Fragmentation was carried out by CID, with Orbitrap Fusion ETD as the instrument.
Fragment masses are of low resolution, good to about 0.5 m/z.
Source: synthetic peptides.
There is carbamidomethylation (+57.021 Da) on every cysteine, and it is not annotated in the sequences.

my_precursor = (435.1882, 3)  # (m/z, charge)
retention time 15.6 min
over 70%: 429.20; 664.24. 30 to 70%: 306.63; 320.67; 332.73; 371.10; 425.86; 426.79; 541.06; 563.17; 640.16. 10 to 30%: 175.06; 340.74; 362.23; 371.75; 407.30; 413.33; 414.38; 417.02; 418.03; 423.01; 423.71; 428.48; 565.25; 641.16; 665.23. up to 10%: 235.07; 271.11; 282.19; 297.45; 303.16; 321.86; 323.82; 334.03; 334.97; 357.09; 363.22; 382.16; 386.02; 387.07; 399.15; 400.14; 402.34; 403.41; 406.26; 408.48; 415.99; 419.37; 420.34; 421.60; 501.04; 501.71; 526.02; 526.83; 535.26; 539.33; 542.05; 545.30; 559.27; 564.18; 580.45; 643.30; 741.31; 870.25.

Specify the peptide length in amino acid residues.
It contains 11 residues.

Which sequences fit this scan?
HAGCDVTEMQR
Match confidence: 99%

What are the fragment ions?
175.06 y1 | 271.11 b5^2 | 303.16 y2 | 320.67 b6^2 | 332.73 y5^2 | 362.23 b7-H2O^2 | 371.10 b7^2 | 382.16 y6^2 | 417.02 y3-NH3 | 426.79 b8-H2O^2 | 429.20 prec-H2O^3 | 501.04 b9^2 | 541.06 b5 | 542.05 b5 isotope | 563.17 y4 | 564.18 y4 isotope | 565.25 b10^2 | 640.16 b6 | 641.16 b6 isotope | 664.24 y5 | 665.23 y5 isotope | 741.31 b7 | 870.25 b8